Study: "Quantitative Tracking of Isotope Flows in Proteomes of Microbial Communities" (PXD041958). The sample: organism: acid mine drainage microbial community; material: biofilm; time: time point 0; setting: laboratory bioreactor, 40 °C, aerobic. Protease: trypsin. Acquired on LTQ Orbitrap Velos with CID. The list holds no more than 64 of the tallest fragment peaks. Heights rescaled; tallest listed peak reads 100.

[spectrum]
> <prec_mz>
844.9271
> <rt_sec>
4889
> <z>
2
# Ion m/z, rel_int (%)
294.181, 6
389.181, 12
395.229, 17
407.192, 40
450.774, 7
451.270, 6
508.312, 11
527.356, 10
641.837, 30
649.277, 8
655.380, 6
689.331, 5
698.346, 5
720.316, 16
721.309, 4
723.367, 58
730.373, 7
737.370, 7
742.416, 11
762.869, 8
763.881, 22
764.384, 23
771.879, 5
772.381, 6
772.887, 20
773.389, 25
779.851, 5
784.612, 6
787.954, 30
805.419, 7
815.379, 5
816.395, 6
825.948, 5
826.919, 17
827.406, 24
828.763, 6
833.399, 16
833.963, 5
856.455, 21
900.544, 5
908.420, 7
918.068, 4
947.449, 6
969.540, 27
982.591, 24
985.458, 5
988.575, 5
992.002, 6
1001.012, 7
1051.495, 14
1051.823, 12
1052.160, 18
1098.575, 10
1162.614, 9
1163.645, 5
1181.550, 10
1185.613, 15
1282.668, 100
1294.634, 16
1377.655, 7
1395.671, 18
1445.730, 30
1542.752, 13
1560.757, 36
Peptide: KDYPSEINSFLTFK [99%]
Calculated monoisotopic mass: 1687.8457 Da; Mass error: -3.6 ppm; Intensity explained: 60%; Cleavages seen: 13 of 13; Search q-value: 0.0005; Neutral mass: 1687.840 Da; Order not shown by the fragments: none
Assignments:
294.181	y2+ +FK
395.229	y3+ +T
508.312	y4+ +L
655.380	y5+ +F
742.416	y6+ +S
856.455	y7+ +N
969.540	y8+ +I
1098.575	y9+ +E
1185.613	y10+ +S
1282.668	y11+ +P
641.837	y11++
1445.730	y12+ +Y
723.367	y12++
1560.757	y13+ +D
407.192	b3+ +KDY
720.316	b6+ +PSE
833.399	b7+ +I
947.449	b8+ +N
1181.550	b10+ +SF
1294.634	b11+ +L
1395.671	b12+ +T
698.346	b12++
1542.752	b13+ +F
771.879	b13++
389.181	b3-H2O+
1377.655	b12-H2O+
689.331	b12-H2O++
762.869	b13-H2O++
772.381	b13++ 13C